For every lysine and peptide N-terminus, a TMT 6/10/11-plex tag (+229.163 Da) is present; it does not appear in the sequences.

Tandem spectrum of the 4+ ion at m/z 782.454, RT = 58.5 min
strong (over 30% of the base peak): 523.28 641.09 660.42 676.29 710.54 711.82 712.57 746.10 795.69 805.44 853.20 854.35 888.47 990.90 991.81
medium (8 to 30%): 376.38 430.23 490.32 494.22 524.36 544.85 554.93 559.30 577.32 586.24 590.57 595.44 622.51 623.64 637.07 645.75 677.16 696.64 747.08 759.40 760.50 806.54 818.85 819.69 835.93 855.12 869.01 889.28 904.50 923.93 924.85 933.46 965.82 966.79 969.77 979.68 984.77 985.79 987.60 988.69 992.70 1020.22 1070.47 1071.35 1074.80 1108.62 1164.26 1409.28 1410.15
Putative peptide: TLKGETTTEAVDAATAEKVFK
Certainty: almost certain
PTMs: only the fixed ones; Elemental formula: C128[13C]16H240N28[15N]4O43; Calculated monoisotopic mass: 3125.7995 Da; Matched intensity: 46%; Bond coverage: 15 of 20; Source protein: Immunoglobulin G-binding protein G (spg, P06654); Position in protein: 237-257; Species: Streptococcus sp.; Measured neutral mass: 3125.787 Da; Order not shown by the fragments: T1-E5, T8-E9
Assigned peaks: 376.38 = y_1, 490.32 = y_4^2+, 494.22 = b_5^2+, 523.28 = y_2, 524.36 = y_2 iso1, 544.85 = b_6^2+, 554.93 = y_5^2+, 590.57 = y_6^2+, 595.44 = b_7^2+, 622.51 = y_3, 641.09 = y_7^2+, 710.54 = b_9^2+, 746.10 = b_10^2+, 795.69 = b_11^2+, 818.85 = y_11^2+, 853.20 = b_12^2+, 869.01 = b_19^3+, 888.47 = b_13^2+, 923.93 = b_14^2+, 969.77 = y_14^2+, 979.68 = y_4, 987.60 = b_5, 988.69 = b_5 iso1, 1020.22 = y_15^2+, 1070.47 = y_16^2+ or b_6-H2O, 1074.80 = b_17^2+, 1108.62 = y_5

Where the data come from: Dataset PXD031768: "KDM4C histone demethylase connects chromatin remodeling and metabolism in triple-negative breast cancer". organism=Homo sapiens. Sample conditions: extract: KDM4C chromatin immunoprecipitation (RIME). The sample was digested using trypsin. Fragmentation by CID; spectra measured on LTQ Orbitrap Velos. Fragment tolerance: 0.5 m/z.